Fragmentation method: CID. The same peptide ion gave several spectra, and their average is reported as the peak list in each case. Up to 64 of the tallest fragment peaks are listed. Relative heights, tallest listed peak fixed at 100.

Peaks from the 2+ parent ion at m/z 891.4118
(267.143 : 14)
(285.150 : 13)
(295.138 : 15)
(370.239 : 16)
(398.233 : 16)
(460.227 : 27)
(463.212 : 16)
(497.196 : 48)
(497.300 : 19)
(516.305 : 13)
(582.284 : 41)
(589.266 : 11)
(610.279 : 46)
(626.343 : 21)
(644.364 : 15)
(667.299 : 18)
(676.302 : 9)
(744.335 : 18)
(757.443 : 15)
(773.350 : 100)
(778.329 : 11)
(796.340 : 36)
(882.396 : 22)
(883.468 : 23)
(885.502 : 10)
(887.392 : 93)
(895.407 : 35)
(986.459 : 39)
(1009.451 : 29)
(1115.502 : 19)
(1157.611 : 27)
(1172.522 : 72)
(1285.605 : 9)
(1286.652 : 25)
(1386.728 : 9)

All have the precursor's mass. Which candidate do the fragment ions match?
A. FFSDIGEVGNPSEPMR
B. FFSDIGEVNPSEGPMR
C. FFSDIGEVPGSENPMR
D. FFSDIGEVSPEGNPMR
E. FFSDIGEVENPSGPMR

B fits best. b and y ion matches: 12 for A, 17 for B, 12 for C, 12 for D and 13 for E.

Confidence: very high
Peak labels: 267.143 a2 | 295.138 b2 | 460.227 y4 | 463.212 FSDI internal | 497.196 b4 | 582.284 a5 | 589.266 y5 | 610.279 b5 | 667.299 b6 | 676.302 y6 | 744.335 y14^2 | 773.350 y7 | 778.329 b7-H2O | 796.340 b7 | 882.396 precursor-H2O^2 | 887.392 y8 | 895.407 b8 | 986.459 y9 | 1009.451 b9 | 1115.502 y10 | 1172.522 y11 | 1285.605 y12